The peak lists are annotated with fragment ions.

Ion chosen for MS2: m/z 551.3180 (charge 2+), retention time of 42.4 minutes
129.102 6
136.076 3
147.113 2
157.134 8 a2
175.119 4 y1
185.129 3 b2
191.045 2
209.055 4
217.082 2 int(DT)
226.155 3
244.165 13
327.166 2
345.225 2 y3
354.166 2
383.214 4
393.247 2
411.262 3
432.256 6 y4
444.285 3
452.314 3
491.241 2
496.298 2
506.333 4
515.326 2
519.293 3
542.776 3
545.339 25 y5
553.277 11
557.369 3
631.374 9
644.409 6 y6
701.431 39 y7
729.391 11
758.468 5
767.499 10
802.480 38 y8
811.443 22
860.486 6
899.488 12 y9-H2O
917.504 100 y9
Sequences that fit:
  ALDTGVLSGLR (confidence 0.99)
Modified residues: none
Formula: C47H84N14O16
Calculated mass: 1100.6190 Da
Explained intensity: 63%
Precursor neutral mass: 1100.621 Da
Stretches of unproven order: A1-L2, G9-L10

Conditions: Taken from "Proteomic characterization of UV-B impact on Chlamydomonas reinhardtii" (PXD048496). Sample from Chlamydomonas reinhardtii. The study examines how UV-B exposure changes the proteome of the green alga Chlamydomonas reinhardtii, with attention to photoprotection and light-harvesting complex proteins. Cells were exposed to UV-B or kept under a UV-B-blocking filter, both under dim white light, for 16 h, in three biological replicates each. Recorded for this sample: material: cells, membrane-enriched pellet; treatment: UV-B; time: 16 h; medium: High Salt Medium. enzyme=trypsin. Mass spectrometer: Q Exactive HF.